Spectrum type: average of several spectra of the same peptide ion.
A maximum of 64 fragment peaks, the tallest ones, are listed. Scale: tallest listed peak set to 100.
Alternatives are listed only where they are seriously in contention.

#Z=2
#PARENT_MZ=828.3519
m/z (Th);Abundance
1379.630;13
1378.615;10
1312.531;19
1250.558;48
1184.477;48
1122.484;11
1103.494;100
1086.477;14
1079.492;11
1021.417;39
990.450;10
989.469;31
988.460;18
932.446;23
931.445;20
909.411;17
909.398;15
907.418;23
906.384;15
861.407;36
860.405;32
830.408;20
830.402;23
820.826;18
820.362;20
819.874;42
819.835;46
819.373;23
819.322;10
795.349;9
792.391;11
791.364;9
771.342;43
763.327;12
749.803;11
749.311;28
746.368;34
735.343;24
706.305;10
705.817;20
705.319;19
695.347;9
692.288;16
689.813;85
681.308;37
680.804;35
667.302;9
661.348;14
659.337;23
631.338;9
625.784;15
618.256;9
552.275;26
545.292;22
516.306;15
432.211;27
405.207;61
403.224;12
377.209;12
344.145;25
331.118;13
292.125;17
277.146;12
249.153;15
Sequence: ASNAQYDDC(cam)DILDR (confidence 0.99)
Modifications: carbamidomethylation on C9 | Order taken from the database: A1-S2, L12-R14
What each peak is:
403.224 → y3
516.306 → y4
631.338 → y5
791.364 → y6
906.384 → y7
1021.417 → y8
1184.477 → y9
1312.531 → y10
692.288 → y11^2+
749.311 → y12^2+
819.835 → prec-17^2+
749.803 → y12^2+ isotope

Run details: Taxonomy: Zea mays. The fragmentation method was CID.